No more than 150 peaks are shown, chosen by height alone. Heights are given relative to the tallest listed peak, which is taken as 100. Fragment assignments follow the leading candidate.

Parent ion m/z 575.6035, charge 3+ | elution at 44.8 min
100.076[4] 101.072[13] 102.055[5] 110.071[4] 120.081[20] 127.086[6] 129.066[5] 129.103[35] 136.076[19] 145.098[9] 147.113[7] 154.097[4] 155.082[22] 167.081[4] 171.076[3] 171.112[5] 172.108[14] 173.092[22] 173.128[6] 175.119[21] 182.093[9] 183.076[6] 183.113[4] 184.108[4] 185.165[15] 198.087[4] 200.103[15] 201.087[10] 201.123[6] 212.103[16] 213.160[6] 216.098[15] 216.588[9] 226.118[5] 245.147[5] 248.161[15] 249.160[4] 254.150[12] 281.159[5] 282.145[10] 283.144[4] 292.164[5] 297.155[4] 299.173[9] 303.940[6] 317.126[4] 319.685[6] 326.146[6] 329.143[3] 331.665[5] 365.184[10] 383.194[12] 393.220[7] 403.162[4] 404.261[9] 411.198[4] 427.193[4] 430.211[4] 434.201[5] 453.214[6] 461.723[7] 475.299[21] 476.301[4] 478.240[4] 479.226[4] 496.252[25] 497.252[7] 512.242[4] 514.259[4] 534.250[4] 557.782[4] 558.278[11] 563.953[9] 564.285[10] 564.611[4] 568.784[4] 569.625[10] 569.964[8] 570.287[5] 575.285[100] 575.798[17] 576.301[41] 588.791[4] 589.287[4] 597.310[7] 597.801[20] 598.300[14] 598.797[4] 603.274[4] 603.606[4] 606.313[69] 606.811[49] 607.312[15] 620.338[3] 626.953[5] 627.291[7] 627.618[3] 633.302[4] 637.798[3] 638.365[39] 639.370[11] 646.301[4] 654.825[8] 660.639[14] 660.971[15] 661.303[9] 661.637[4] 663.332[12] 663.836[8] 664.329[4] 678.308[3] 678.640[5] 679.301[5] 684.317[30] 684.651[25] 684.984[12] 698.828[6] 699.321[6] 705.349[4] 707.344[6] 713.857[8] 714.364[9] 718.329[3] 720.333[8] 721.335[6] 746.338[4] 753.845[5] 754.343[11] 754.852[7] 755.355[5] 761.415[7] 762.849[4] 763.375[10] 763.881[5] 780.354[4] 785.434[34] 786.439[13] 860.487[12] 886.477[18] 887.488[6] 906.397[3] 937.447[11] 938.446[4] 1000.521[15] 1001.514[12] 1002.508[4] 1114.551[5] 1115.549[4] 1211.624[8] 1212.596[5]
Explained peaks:
147.113 → y1 +K
248.161 → y2 +T
679.301 → y6
780.354 → y7 +T
512.242 → y9 2+ +DK
568.784 → y10 2+ +L
633.302 → y11 2+ +E
698.828 → y12 2+ +M
762.849 → y13 2+ +Q
201.087 → b2 +AE
329.143 → b3 +Q
129.103 → y1-H2O
753.845 → y13-H2O 2+
754.343 → y13-NH3 2+
183.076 → b2-H2O
173.092 → a2
101.072 → immonium Q
102.055 → immonium E
754.852 → y13-NH3 2+ 13C
755.355 → y13-NH3 2+ 13C2
Proposed sequence: AEQMELDKTGC(cam)VDTK (confidence 90%)
Calculated mass: 1723.7757 Da
Error: +7.5 ppm
Matched intensity: 12%
Bonds covered: 9 of 14
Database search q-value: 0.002
From protein: Collagen alpha-5(VI) chain (Col6a5, A6H584)
Species: Mus musculus
Measured neutral mass: 1723.789 Da
Order taken from the database: A1-E2, D7-K8, G10-D13

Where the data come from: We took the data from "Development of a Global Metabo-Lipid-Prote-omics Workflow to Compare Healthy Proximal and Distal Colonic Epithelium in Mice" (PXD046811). Organism of origin: Mus musculus. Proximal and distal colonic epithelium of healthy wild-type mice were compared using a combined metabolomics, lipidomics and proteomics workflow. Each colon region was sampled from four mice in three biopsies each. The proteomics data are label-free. Conditions of this sample: genotype: wild type; health: healthy. Protease: trypsin. Data were collected with HCD fragmentation on Q Exactive HF-X.